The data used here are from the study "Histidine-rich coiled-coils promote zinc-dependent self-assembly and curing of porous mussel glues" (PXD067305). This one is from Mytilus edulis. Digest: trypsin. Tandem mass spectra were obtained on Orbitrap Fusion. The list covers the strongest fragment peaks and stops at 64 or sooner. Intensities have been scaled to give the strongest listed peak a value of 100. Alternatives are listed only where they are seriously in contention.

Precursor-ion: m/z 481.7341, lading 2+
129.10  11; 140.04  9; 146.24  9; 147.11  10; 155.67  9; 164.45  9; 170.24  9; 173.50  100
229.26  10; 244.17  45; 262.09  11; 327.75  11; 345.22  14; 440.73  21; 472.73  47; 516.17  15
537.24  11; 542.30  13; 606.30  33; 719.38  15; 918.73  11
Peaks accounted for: y1 at 147.11, y2 at 244.17, y3 at 345.22, y5 at 606.30, y6 at 719.38, y1-H2O at 129.10, y5-CH4SO at 542.30, precursor-H2O++ at 472.73
Proposed peptide: QDLNM(+15.99)TPK
Estimated confidence: confident
Could also be: -
Calculated mass: 961.4539 Da
Source protein: Transgelin (MEDL_50287, A0A8S3UAI8)
Protein positions: 402-409
Species: Mytilus edulis
Neutral mass: 961.454 Da
Stretches of unproven order: Q1-D2, N4-M5